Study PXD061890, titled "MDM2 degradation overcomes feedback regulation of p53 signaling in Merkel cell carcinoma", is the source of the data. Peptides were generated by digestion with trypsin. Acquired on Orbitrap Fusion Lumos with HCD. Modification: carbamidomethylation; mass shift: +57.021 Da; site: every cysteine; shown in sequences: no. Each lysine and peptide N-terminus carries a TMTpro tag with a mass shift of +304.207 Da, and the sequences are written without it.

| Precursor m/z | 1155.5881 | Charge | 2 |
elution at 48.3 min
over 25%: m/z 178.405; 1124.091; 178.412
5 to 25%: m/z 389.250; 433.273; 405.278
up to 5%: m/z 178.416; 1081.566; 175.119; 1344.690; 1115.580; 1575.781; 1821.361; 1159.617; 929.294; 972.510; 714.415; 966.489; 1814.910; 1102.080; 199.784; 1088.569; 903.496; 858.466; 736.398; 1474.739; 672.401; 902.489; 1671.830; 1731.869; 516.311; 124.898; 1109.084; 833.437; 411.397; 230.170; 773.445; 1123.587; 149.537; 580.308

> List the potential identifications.
QM[+15.9949]GVTEWSVNGSPIDTLR
Conf.: almost certain
Close rivals: -

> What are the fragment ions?
175.119: y(1) | 389.250: y(3) | 714.415: y(6) | 858.466: y(8) | 972.510: y(9) | 1344.690: y(12) | 433.273: b(1) | 580.308: b(2) | 736.398: b(4) | 966.489: b(6) | 516.311: b(2)-CH4SO | 672.401: b(4)-CH4SO | 773.445: b(5)-CH4SO | 902.489: b(6)-CH4SO | 1088.569: b(7)-CH4SO | 405.278: a(1) | 1123.587: parent-CH4SO 2+ | 903.496: b(6)-CH4SO 13C

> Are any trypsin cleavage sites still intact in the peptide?
It has none.